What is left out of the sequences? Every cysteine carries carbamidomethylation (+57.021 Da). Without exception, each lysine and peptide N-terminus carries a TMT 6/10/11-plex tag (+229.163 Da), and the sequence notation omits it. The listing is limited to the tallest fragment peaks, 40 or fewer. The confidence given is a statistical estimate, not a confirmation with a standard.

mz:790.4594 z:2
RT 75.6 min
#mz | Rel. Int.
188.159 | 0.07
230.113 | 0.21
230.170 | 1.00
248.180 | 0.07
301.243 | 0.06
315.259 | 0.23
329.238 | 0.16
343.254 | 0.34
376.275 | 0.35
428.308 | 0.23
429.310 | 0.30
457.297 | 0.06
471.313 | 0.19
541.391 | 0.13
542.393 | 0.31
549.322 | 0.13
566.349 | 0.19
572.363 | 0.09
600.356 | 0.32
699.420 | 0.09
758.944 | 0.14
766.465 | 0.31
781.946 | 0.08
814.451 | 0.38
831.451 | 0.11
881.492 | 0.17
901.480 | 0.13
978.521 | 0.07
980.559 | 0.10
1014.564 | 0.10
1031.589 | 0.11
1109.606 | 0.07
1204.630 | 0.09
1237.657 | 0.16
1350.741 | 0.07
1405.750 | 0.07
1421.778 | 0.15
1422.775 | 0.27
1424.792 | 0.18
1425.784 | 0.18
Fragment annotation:
* 230.170 = tag ion
* 315.259 = a1
* 343.254 = b1
* 376.275 = y1
* 471.313 = b2
* 549.322 = y2-NH3
* 566.349 = y2
* 572.363 = a3
* 600.356 = b3
* 699.420 = b4
* 766.465 = y4
* 781.946 = precursor-NH3 2+
* 814.451 = b5
* 881.492 = y5
* 901.480 = b6
* 980.559 = y6
* 1014.564 = b7
* 1109.606 = y7
* 1204.630 = b8
* 1237.657 = y8
Sequence: LQEVDSLW(kyn)K - good, 90%
Monoisotopic mass: 1578.9023 Da | Precursor mass error: +1.2 ppm | Explained intensity: 60% | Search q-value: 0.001 | Order taken from the database: none

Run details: The study's record names Homo sapiens and Mus musculus. Lysis, reduction/alkylation, SP3 trypsin digestion, TMT isobaric labelling, pooling, offline high pH reversed-phase fractionation; nanoLC C18 with DDA on Orbitrap Fusion Lumos, positive mode. Sample details: method: TMT isobaric labelling, high pH reversed-phase fractionation, nanoLC-MS/MS DDA; fraction: fraction 3. Proteolysis was carried out with trypsin. Fragmentation method: HCD.